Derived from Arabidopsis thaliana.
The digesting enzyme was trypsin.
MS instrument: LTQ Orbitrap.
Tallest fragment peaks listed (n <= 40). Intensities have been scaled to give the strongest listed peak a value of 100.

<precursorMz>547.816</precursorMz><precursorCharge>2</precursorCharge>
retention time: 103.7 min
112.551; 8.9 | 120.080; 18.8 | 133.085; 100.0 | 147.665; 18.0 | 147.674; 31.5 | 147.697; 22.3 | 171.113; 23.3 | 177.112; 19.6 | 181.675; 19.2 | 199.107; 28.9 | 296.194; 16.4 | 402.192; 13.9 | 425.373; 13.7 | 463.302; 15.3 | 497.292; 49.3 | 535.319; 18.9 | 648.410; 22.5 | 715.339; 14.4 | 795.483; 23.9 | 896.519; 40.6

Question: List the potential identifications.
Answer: TPTFLQFIK 99%

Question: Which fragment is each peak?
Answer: 535.319 [y4] | 648.410 [y5] | 795.483 [y6] | 896.519 [y7] | 497.292 [y8^2] | 199.107 [b2] | 171.113 [a2] | 120.080 [imm(F)]

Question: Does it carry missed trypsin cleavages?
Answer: Missed sites: 0.

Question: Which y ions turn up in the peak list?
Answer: y4, y5, y6, y7 and y8.

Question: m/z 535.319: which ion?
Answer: The m/z 535.319 peak is y4, meaning the last 4 residues (QFIK), charge 1+.

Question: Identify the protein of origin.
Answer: DEAD-box ATP-dependent RNA helicase 27 (RH27, Q9SB89), residues 440 to 448 (other genes whose proteins hold it: 4).